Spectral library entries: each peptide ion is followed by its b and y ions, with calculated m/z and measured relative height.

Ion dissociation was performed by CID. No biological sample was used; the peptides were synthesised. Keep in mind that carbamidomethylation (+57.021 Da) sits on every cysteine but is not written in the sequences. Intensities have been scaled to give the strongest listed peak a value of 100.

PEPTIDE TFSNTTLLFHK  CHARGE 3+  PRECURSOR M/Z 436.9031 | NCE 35
[249.123, 7] [b2]
[272.666, 1] [y4^2]
[487.277, 1] [y8^2]
[530.793, 100] [y9^2]
[544.324, 4] [y4]
[604.327, 9] [y10^2]
[657.408, 3] [y5]

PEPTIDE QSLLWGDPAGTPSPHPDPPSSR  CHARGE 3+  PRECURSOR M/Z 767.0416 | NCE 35
[272.148, 3] [y5^2]
[329.182, 11] [b3]
[329.661, 2] [y6^2]
[442.266, 11] [b4]
[446.236, 2] [y4]
[495.244, 3] [y9^2]
[538.760, 13] [y10^2]
[543.289, 64] [y5]
[587.286, 14] [y11^2]
[628.345, 10] [b5]
[637.810, 8] [y12^2]
[666.321, 8] [y13^2]
[685.367, 10] [b6]
[701.839, 8] [y14^2]
[750.365, 76] [y15^2]
[755.368, 12] [y7]
[772.878, 2] [b15^2]
[800.394, 5] [b7]
[807.879, 14] [y16^2]
[821.405, 2] [b16^2]
[836.390, 100] [y17^2]
[878.918, 22] [b17^2]
[892.427, 5] [y8]
[897.446, 2] [b8]
[927.444, 1] [b18^2]
[929.429, 42] [y18^2]
[968.484, 3] [b9]
[975.971, 2] [b19^2]
[985.971, 19] [y19^2]
[989.480, 2] [y9]
[1019.487, 20] [b20^2]
[1025.505, 2] [b10]
[1042.513, 8] [y20^2]
[1063.003, 34] [b21^2]
[1076.512, 5] [y10]
[1126.553, 5] [b11]
[1173.565, 4] [y11]
[1274.612, 1] [y12]
[1331.634, 2] [y13]

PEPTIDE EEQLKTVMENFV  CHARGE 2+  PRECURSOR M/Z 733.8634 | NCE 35
[265.155, 3] [y2]
[379.198, 5] [y3]
[387.151, 3] [b3]
[414.727, 2] [b7^2]
[500.235, 7] [b4]
[508.240, 8] [y4]
[540.792, 5] [y9^2]
[544.768, 3] [b9^2]
[601.790, 16] [b10^2]
[604.821, 5] [y10^2]
[628.330, 5] [b5]
[639.281, 23] [y5]
[669.342, 7] [y11^2]
[675.324, 100] [b11^2]
[828.446, 13] [b7]
[839.397, 7] [y7]
[959.487, 15] [b8]
[967.492, 7] [y8]
[1088.529, 11] [b9]
[1202.572, 8] [b10]
[1208.634, 2] [y10]

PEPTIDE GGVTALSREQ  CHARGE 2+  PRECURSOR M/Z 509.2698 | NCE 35
[147.076, 5] [y1]
[214.119, 6] [b3]
[276.119, 15] [y2]
[315.166, 16] [b4]
[316.672, 2] [y5^2]
[386.203, 47] [b5]
[402.714, 19] [y7^2]
[432.220, 57] [y3]
[436.235, 10] [b9^2]
[452.248, 11] [y8^2]
[480.759, 9] [y9^2]
[499.287, 54] [b6]
[519.252, 99] [y4]
[586.320, 35] [b7]
[632.336, 100] [y5]
[703.373, 34] [y6]
[742.421, 61] [b8]
[804.421, 27] [y7]
[871.463, 61] [b9]

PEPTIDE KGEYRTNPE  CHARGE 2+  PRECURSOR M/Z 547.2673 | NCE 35
[186.124, 1] [b2]
[245.113, 51] [y2]
[315.166, 4] [b3]
[425.214, 10] [b7^2]
[454.709, 2] [y7^2]
[460.204, 2] [y4]
[473.741, 19] [b8^2]
[478.230, 4] [b4]
[483.220, 8] [y8^2]
[616.305, 4] [y5]
[634.331, 5] [b5]
[735.378, 3] [b6]
[779.368, 28] [y6]
[849.421, 44] [b7]
[908.411, 16] [y7]
[965.432, 100] [y8]

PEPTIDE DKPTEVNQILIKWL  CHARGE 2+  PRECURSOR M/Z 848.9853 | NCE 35
[318.181, 5] [y2]
[341.182, 1] [b3]
[442.230, 3] [b4]
[446.276, 11] [y3]
[456.725, 1] [b8^2]
[513.267, 1] [b9^2]
[559.360, 4] [y4]
[563.853, 2] [y9^2]
[569.809, 3] [b10^2]
[571.272, 13] [b5]
[626.351, 2] [b11^2]
[670.341, 9] [b6]
[672.444, 6] [y5]
[678.898, 1] [y11^2]
[690.398, 10] [b12^2]
[727.424, 38] [y12^2]
[783.438, 100] [b13^2]
[784.384, 41] [b7]
[785.528, 18] [y6]
[791.472, 27] [y13^2]
[912.442, 2] [b8]
[913.587, 3] [y7]
[1025.526, 6] [b9]
[1027.630, 5] [y8]
[1126.698, 7] [y9]
[1138.610, 10] [b10]
[1251.694, 23] [b11]
[1255.741, 2] [y10]
[1379.789, 7] [b12]
[1453.841, 13] [y12]

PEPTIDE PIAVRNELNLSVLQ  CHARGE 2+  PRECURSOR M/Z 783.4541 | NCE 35
[260.160, 18] [y2]
[282.181, 3] [b3]
[359.229, 4] [y3]
[381.250, 3] [b4]
[446.261, 8] [y4]
[504.285, 6] [b9^2]
[537.351, 6] [b5]
[559.345, 6] [y5]
[560.827, 14] [b10^2]
[604.343, 28] [b11^2]
[642.867, 1] [y11^2]
[651.394, 12] [b6]
[653.878, 50] [b12^2]
[673.388, 7] [y6]
[710.420, 100] [b13^2]
[893.520, 26] [b8]
[915.515, 1] [y8]
[1007.563, 17] [b9]
[1029.557, 1] [y9]
[1120.647, 40] [b10]
[1185.659, 3] [y10]
[1207.679, 21] [b11]
[1306.748, 61] [b12]
[1355.764, 3] [y12]
[1419.832, 17] [b13]

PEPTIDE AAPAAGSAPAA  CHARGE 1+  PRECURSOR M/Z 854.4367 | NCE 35
[258.145, 2] [y3]
[382.208, 2] [b5]
[439.230, 2] [b6]
[473.235, 2] [y6]
[526.262, 13] [b7]
[544.273, 7] [y7]
[597.299, 100] [b8]
[694.352, 4] [b9]
[712.362, 37] [y9]
[765.389, 14] [b10]